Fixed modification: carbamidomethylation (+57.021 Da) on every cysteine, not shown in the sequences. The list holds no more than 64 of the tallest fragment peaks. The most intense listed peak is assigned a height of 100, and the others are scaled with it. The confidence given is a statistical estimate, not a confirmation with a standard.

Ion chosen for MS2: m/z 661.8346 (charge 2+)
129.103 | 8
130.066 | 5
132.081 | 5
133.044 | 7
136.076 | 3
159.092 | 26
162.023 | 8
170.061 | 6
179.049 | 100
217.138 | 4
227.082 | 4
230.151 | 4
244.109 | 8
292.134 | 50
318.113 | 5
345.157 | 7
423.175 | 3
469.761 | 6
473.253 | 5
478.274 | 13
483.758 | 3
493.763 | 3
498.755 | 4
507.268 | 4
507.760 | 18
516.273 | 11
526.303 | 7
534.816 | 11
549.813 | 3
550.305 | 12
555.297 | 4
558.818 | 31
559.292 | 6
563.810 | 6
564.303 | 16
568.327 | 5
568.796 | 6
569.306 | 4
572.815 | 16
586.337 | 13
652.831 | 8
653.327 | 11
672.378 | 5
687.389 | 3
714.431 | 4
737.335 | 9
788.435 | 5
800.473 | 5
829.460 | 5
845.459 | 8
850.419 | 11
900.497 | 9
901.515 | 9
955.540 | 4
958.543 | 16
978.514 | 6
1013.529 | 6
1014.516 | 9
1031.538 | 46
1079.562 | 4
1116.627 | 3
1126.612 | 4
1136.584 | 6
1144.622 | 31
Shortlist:
1. WGTKIKDAMIC (confidence 0.99)
Modified residues: only the fixed ones; Share of listed intensity explained: 71%; Backbone bonds with an ion: 10 of 10; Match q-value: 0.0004; From protein: Chymotrypsinogen A (P00766); Residues: 172-182; Protein's organism: Bos taurus; Observed mass: 1321.655 Da; Termini: one end was not made by the enzyme
Peak assignments: 133.044 -> immonium C(cam); 159.092 -> immonium W; 179.049 -> y(1); 230.151 -> int. TK; 244.109 -> b(2); 292.134 -> y(2); 318.113 -> int. DAM; 345.157 -> b(3); 423.175 -> y(3); 473.253 -> b(4); 507.268 -> b(9)-H2O++; 507.760 -> b(9)-NH3++; 516.273 -> b(9)++; 563.810 -> b(10)-H2O++; 564.303 -> b(10)-NH3++; 568.327 -> b(5)-H2O; 568.796 -> y(10)++; 569.306 -> b(5)-NH3; 572.815 -> b(10)++; 586.337 -> b(5); 652.831 -> precursor-H2O++; 653.327 -> precursor-NH3++; 714.431 -> b(6); 737.335 -> y(6); 829.460 -> b(7); 850.419 -> y(7); 900.497 -> b(8); 978.514 -> y(8); 1013.529 -> b(9)-H2O; 1014.516 -> b(9)-NH3; 1031.538 -> b(9); 1079.562 -> y(9); 1116.627 -> a(10); 1126.612 -> b(10)-H2O; 1136.584 -> y(10); 1144.622 -> b(10)

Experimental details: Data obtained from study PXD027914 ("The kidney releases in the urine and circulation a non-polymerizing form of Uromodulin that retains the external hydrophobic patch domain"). Sample species: Homo sapiens. Proteolysis: chymotrypsin. MS/MS fragmentation: HCD.